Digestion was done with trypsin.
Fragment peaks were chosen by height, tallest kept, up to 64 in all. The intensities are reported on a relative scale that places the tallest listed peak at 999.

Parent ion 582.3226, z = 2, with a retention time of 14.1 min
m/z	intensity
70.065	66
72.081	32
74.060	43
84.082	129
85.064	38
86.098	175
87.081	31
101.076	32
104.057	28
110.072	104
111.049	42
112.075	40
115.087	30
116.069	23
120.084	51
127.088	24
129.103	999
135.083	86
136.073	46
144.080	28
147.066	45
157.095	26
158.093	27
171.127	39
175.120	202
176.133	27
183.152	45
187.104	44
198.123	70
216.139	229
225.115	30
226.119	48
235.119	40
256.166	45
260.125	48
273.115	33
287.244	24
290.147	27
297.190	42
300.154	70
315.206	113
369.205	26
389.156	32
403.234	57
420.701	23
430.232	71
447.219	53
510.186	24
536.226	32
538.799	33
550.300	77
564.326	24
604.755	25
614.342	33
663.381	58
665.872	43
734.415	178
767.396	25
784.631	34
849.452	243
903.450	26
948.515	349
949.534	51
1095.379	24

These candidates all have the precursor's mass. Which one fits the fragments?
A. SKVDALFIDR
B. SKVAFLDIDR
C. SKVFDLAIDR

Option A. In terms of matched b and y ions, the counts are 13 for A, 8 for B and 8 for C.

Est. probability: 0.99
Identified fragments:
- y8, 948.515
- y7, 849.452
- b2, 216.139
- y1, 175.120
- y6, 734.415
- imm(L/I), 86.098
- imm(K-NH3), 84.082
- b3, 315.206
- y4, 550.300
- b4, 430.232
- b2-H2O, 198.123
- int DAL, 300.154
- y5, 663.381
- y3, 403.234
- int DALF, 447.219
- y8 iso1, 949.534
- b3-H2O, 297.190
- y2-NH3, 273.115
- y9++, 538.799
- b6, 614.342
- imm(V), 72.081
- y1-NH3, 158.093
- y2, 290.147